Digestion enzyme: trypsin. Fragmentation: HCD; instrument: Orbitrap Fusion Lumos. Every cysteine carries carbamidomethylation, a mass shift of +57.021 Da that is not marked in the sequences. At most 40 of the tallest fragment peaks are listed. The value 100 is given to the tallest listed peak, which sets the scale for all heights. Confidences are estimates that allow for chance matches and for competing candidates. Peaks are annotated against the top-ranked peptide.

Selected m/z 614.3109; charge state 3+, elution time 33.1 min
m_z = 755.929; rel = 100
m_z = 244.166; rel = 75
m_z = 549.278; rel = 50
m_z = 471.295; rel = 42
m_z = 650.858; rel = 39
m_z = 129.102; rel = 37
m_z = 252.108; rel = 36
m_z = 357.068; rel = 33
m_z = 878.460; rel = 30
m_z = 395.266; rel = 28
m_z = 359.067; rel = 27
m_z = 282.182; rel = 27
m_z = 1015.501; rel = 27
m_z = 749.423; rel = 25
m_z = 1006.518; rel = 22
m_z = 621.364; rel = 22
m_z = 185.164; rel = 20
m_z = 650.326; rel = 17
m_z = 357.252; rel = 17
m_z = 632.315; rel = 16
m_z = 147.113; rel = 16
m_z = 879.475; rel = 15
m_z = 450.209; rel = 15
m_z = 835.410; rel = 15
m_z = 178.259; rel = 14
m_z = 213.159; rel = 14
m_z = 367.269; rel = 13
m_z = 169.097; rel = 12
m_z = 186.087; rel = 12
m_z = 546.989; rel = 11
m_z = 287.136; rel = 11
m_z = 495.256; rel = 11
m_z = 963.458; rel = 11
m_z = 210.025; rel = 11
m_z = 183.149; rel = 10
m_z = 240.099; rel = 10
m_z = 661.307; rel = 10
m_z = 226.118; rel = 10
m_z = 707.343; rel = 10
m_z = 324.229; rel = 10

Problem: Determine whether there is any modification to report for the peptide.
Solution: No modification to report.

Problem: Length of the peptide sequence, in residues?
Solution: Its length is 16 residues.

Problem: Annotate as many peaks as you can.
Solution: y1-H2O+ 129.10, y1+ 147.11, internal-GQ 186.09, y2+ 244.17, b2+ 252.11, internal-TGQ 287.14, y3+ 357.25, b4+ 450.21, y8-NH3++ 495.26, b5+ 549.28, y5+ 621.36, b6-H2O+ 632.32, b6+ 650.33, b12++ 661.31, b7+ 707.34, y6+ 749.42, b8+ 835.41, y7+ 878.46, b9+ 963.46, y8+ 1006.52

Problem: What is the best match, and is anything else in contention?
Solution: {"HNPTVTGQQEQTYLPK": "confident, 99%"}